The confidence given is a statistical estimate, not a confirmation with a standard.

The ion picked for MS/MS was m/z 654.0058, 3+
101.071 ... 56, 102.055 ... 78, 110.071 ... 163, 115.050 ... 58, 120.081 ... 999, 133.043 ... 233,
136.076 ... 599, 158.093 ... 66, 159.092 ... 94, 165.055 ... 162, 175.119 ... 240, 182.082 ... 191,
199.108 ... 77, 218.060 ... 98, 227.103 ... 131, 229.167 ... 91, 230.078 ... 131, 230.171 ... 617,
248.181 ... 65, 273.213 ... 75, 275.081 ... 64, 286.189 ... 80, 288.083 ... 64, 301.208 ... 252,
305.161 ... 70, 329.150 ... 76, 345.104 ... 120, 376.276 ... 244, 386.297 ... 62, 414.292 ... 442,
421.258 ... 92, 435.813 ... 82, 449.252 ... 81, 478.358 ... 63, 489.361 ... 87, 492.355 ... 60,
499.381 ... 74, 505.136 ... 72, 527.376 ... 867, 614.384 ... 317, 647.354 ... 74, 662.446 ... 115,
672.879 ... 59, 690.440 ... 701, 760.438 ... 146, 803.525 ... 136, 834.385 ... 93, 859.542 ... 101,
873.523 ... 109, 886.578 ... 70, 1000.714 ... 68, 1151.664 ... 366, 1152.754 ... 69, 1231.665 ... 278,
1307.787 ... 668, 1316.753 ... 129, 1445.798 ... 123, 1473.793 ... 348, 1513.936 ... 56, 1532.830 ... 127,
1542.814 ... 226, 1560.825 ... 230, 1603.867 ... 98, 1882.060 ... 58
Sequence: (tmt)-ASLDRPFTNLESAFY
Confidence: secure
Mods: a TMT 6/10/11-plex tag on the N-terminus | Elemental formula: C87[13C]4H135N20[15N]O27 | Backbone bonds with an ion: 7 of 14 | Species: Homo sapiens | Measured neutral mass: 1958.996 Da | Specificity: one end was not made by the enzyme | Order not fixed by the main ion series: S2-N9
Annotated peaks:
imm(F) 120.081
intact tag 230.171
imm(Y) 136.076
b11 1473.793
b9 1231.665
b1 301.208
b12 1560.825
b12-H2O 1542.814
y1 182.082
a12 1532.830
a11 1445.798
imm(E) 102.055
y2 329.150
a1 273.213
b10++ 672.879

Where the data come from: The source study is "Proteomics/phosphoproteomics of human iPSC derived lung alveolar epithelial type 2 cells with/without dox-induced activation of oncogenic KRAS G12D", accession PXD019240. Sample: Homo sapiens. The sample: strain: iPSC line with NKX2-1 GFP and SFTPC tdTomato reporters; material: iPSC-derived alveolar epithelial type 2 cells; genotype: doxycycline-inducible KRAS G12D in AAVS1; extract: whole proteome; tmt mix: doxycycline vs vehicle. The digest was prepared with trypsin. Analysis was carried out on Q Exactive HF-X. Note that fragments of known charge are reported as if singly charged.